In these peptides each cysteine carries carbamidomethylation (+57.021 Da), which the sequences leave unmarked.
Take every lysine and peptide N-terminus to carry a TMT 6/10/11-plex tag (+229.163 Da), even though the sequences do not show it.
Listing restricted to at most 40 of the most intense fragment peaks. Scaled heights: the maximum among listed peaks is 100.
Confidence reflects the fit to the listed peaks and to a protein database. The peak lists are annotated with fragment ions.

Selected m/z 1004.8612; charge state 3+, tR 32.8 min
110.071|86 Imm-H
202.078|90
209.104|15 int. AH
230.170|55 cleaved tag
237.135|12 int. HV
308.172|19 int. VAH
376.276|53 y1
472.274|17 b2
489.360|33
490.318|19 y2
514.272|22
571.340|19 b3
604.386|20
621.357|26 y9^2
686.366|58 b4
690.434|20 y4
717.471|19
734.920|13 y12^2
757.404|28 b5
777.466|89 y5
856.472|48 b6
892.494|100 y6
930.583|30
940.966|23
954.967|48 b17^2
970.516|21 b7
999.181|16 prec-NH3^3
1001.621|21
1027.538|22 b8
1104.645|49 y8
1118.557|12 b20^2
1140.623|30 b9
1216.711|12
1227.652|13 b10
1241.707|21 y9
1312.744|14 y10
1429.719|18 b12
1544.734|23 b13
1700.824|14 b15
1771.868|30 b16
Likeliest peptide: NQVDAVNGLSSDDGVAHVLN[+0.9840]SSLNK
Probability correct: 0.99
Modifications: deamidation on N20 | Molecular formula: C121[13C]8H212N34[15N]2O46 | Calculated monoisotopic mass: 3011.5566 Da | Cleavages seen: 19 of 24 | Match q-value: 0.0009 | Neutral mass: 3011.562 Da | Residues whose order the peaks leave open: N1-Q2, S11-D12, G14-V15, V18-L19, S22-L23

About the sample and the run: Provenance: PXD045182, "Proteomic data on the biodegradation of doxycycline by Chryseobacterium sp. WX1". Sample source (organism): Chryseobacterium sp. P567. Sample details: strain: WX1; material: cells; time: 24 h; medium: doxycycline degradation medium. The protease here was trypsin. Spectra from Orbitrap Exploris 480, fragmentation method HCD.